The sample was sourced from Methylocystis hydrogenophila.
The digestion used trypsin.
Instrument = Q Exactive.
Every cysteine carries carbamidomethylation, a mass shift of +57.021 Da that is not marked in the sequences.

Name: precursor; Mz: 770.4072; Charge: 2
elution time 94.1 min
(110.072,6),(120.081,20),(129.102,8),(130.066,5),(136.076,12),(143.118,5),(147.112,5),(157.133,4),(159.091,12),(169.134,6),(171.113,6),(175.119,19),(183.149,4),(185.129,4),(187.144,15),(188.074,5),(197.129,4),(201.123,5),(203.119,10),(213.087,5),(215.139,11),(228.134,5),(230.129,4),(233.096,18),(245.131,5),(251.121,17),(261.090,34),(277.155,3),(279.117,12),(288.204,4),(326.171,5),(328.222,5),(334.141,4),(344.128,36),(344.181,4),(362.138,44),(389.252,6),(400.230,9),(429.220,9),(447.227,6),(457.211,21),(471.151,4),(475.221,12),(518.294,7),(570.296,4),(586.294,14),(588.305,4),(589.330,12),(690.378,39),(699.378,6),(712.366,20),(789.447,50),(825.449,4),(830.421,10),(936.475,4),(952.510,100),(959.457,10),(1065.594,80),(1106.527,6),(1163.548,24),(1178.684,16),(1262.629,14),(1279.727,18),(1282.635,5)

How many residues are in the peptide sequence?
The peptide is 13 residues long.

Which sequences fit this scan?
* METILYVTAETLR | high, 99%

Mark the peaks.
y8: 952.510
y9: 1065.594
y7: 789.447
b3: 362.138
y6: 690.378
b3-H2O: 344.128
b2: 261.090
b4-H2O: 457.211
y1: 175.119
y11: 1279.727
a2: 233.096
y10: 1178.684
TI-CO internal: 187.144
b4: 475.221
y5: 589.330
immonium Y: 136.076
TI internal: 215.139
y4: 518.294
a4: 447.227
y3: 389.252
TIL internal: 328.222
ETI-H2O internal: 326.171
VT internal: 201.123
y2: 288.204
TI-H2O internal: 197.129
a3: 334.141
b5-H2O: 570.296
b5: 588.305
ETI internal: 344.181
LY internal: 277.155

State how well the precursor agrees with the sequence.
Against the calculated m/z of 770.4080, the error is -1.0 ppm.